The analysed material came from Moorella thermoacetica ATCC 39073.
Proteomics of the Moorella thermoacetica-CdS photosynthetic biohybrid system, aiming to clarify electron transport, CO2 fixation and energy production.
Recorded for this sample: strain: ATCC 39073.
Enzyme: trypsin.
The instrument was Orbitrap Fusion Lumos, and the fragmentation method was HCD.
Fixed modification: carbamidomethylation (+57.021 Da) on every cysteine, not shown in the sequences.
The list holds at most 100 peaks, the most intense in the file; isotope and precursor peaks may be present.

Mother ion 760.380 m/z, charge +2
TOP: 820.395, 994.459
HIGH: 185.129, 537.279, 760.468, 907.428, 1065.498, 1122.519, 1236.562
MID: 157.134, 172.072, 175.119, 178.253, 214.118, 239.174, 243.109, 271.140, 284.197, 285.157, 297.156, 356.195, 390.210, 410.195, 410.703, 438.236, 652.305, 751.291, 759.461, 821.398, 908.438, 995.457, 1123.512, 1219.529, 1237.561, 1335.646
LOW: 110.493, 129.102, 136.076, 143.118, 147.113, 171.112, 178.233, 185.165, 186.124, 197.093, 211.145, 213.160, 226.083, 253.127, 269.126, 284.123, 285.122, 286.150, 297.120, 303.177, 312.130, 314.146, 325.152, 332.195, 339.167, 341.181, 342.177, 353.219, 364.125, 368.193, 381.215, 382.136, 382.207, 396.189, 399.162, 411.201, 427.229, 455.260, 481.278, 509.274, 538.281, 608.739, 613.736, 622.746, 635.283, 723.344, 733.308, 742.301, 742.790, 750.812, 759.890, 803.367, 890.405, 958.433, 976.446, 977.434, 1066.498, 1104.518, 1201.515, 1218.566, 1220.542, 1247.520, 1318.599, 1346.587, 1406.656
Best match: LAVNGASSPADFSQR, probability 0.99
Mods: none
Molecular formula: C64H102N20O23
Calculated mass: 1518.7427 Da
Bonds covered: 14 of 14
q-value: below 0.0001
Organism: Moorella thermoacetica
Precursor neutral mass: 1518.745 Da
Order not shown by the fragments: none
Interpreted peaks: 143.12 [internal AV-CO] | 157.13 [a2] | 171.11 [internal AV] | 172.07 [internal NG] | 175.12 [y1] | 185.13 [b2] | 186.12 [internal VN-CO] | 214.12 [internal VN] | 243.11 [internal NGA] | 271.14 [internal VNG] | 284.12 [internal PAD] | 284.20 [b3] | 285.16 [internal AVN] | 286.15 [y2-NH3] | 303.18 [y2] | 342.18 [internal AVNG] | 381.22 [b4-NH3] | 390.21 [y3] | 410.70 [y7(2+)] | 411.20 [y7(2+) M+1] | 438.24 [b5-NH3] | 455.26 [b5] | 509.27 [b6-NH3] | 537.28 [y4] | 538.28 [y4 M+1] | 635.28 [y5-NH3] | 652.31 [y5] | 723.34 [y6] | 803.37 [y7-NH3] | 820.40 [y7] | 821.40 [y7 M+1] | 890.41 [y8-NH3] | 907.43 [y8] | 908.44 [y8 M+1] | 976.45 [y9-H2O] | 977.43 [y9-NH3] | 994.46 [y9] | 995.46 [y9 M+1] | 1065.50 [y10] | 1066.50 [y10 M+1] | 1104.52 [y11-H2O] | 1122.52 [y11] | 1123.51 [y11 M+1] | 1219.53 [y12-NH3] | 1220.54 [y12-NH3 M+1] | 1236.56 [y12] | 1237.56 [y12 M+1] | 1318.60 [y13-NH3] | 1406.66 [y14]